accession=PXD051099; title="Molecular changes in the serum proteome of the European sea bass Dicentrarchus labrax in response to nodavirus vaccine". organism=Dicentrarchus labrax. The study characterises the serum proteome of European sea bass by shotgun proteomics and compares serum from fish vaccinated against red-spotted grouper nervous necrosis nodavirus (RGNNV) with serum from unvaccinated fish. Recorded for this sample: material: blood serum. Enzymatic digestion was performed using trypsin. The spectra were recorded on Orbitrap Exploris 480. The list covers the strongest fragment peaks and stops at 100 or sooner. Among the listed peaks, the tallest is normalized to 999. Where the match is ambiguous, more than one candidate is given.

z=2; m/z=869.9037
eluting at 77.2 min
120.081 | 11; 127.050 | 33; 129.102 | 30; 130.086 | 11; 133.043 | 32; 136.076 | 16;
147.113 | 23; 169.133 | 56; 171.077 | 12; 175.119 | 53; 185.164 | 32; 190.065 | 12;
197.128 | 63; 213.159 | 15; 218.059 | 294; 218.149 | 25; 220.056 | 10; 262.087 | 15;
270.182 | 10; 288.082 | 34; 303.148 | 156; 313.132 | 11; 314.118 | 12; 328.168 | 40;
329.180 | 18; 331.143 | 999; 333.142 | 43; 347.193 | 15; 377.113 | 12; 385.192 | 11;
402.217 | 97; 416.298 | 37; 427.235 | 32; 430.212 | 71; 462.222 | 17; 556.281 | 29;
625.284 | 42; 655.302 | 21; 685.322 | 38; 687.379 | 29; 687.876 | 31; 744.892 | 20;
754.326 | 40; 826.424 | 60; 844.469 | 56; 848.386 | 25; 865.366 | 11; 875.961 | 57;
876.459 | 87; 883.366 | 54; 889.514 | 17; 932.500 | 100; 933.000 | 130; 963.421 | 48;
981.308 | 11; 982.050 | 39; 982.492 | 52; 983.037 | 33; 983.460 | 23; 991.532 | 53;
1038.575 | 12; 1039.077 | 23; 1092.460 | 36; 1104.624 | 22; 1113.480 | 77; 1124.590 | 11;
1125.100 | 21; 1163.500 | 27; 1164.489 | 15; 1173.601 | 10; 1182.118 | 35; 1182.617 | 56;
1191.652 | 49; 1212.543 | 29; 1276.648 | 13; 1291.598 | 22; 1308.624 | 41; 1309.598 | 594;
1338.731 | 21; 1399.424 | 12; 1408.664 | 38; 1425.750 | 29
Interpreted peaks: {"y1": 147.113, "y2": 218.149, "y3": 347.193, "y4": 462.222, "y5": 625.284, "y6": 754.326, "y7": 883.366, "y9": 1113.480, "y10": 1212.543, "y11": 1309.598, "y11^2+": 655.302, "y12": 1408.664, "b2": 218.059, "b3": 331.143, "b4": 430.212, "y1-H2O": 129.102, "y1-NH3": 130.086, "y3-H2O": 329.180, "y11-H2O": 1291.598, "b3-H2O": 313.132, "a1": 133.043, "a2": 190.065, "a3": 303.148, "a4": 402.217, "int VP-CO": 169.133, "int LV-CO": 185.164, "int VP": 197.128, "int LV": 213.159, "int GLV": 270.182, "int PVM": 328.168, "int VPVM": 427.235, "int PVMVE": 556.281, "int PVMVEQ[Deamidated]": 685.322, "imm Y": 136.076}
Proposed sequence: C[Carbamidomethyl]GLVPVMVEQ[Deamidated]YDEAK (99%)
Mods: carbamidomethylation on C1 and deamidation on Q10 | Theoretical neutral mass: 1737.7954 Da | Bonds covered: 12 of 14 | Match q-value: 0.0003 | Measured neutral mass: 1737.793 Da | Order not fixed by the main ion series: C1-G2, M7-V8